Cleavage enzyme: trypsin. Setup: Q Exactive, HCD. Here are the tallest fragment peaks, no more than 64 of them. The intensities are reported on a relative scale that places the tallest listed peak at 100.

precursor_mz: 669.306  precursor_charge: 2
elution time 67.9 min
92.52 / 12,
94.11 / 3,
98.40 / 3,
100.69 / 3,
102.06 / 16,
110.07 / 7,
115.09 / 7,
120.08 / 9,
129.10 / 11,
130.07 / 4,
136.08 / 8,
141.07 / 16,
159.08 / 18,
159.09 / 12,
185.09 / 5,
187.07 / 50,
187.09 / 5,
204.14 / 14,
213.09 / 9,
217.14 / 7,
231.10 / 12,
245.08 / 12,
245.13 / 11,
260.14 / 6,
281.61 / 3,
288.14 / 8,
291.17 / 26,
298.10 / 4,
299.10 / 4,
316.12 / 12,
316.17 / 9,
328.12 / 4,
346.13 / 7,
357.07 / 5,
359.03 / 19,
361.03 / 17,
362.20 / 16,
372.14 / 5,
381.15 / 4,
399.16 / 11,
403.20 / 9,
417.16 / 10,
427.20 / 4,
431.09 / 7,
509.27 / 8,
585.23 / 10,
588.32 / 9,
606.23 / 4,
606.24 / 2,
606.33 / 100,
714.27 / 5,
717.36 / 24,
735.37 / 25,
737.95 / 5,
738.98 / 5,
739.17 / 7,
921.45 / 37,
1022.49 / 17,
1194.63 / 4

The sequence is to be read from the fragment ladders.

In neutral form, the 2+ precursor at m/z 669.306 has a mass of 1336.597 Da.

y series read C-terminus first; origin at water plus a proton (19.018):
y2 204.14: +185.12 = maybe G + K; order not shown
y3 291.17: +87.03 = S
y4 362.20: +71.03 = A
y5 509.27: +147.07 = F
y6 606.33: +97.06 = P
y7 735.37: +129.04 = E
y8 921.45: +186.08 = W
y9 1022.49: +101.04 = T
What remains between the final y ion and the whole peptide (MH+)? 315.11 = maybe E + W; order not shown

b ions: N-terminus first, starting mass one proton (1.007):
b? 187.07: +186.06 = maybe W, or A + D, or E + G; order not shown
b? 316.12: +129.05 = E
b? 417.16: +101.04 = T

These singly charged ions give only part of the sequence: <gap 186.06>ETWEPFAS<gap 185.12>.

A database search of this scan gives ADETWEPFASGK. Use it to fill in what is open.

AD accounts for the 186.06 gap (calc. 186.064).
GK accounts for the 185.12 gap (calc. 185.116).
Its calculated mass is 1336.594 Da, and the precursor gives 1336.597.

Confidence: 99%
Identified fragments: 606.33 y(6), 187.07 b(2), 921.45 y(8), 291.17 y(3), 735.37 y(7), 717.36 y(7)-H2O, 159.08 a(2), 1022.49 y(9), 102.06 immonium E, 362.20 y(4), 204.14 y(2), 159.09 immonium W, 245.08 int. DE, 231.10 int. ET, 316.12 b(3), 129.10 y(1)-H2O, 399.16 b(4)-H2O, 245.13 int. PF, 417.16 b(4), 585.23 b(5)-H2O, 403.20 int. PFAS, 213.09 int. ET-H2O, 120.08 immonium F, 588.32 y(6)-H2O, 316.17 int. PFA, 509.27 y(5), 288.14 int. TW, 217.14 int. PF-CO, 346.13 int. DET, 260.14 int. TW-CO, 714.27 b(6)-H2O, 298.10 b(3)-H2O, 328.12 int. DET-H2O